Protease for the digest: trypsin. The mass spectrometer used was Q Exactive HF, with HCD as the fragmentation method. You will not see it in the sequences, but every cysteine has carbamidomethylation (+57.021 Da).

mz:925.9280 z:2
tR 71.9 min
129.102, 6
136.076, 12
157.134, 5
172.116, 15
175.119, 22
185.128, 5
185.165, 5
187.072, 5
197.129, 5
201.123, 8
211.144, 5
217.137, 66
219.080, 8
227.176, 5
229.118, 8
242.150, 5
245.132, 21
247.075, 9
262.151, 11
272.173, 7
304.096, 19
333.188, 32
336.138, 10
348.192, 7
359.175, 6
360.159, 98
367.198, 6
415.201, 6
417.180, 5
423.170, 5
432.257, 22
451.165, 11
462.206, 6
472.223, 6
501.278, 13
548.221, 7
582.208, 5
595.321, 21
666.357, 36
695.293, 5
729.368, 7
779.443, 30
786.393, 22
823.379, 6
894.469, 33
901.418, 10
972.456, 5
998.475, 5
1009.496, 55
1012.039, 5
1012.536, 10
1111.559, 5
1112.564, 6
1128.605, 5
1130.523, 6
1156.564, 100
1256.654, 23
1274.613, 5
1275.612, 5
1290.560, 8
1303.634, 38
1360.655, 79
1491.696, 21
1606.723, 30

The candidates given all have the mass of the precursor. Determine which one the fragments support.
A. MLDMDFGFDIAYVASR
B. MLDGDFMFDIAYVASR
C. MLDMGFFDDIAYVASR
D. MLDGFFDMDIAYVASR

C, MLDMGFFDDIAYVASR. b and y ions matched: 13 for A, 13 for B, 18 for C and 13 for D.

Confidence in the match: 99%
Annotated peaks:
* 136.076 = immonium Y
* 157.134 = internal IA-CO
* 175.119 = y1
* 185.128 = internal IA
* 201.123 = internal LD-CO
* 217.137 = a2
* 219.080 = internal DM-CO
* 229.118 = internal LD
* 245.132 = b2
* 247.075 = internal DM
* 262.151 = y2
* 304.096 = internal DMG
* 333.188 = y3
* 336.138 = internal MGF
* 348.192 = internal IAY
* 360.159 = b3
* 417.180 = internal LDMG
* 432.257 = y4
* 451.165 = internal DMGF
* 548.221 = b5
* 595.321 = y5
* 666.357 = y6
* 695.293 = b6
* 779.443 = y7
* 894.469 = y8
* 1009.496 = y9
* 1156.564 = y10
* 1303.634 = y11
* 1360.655 = y12
* 1491.696 = y13
* 1606.723 = y14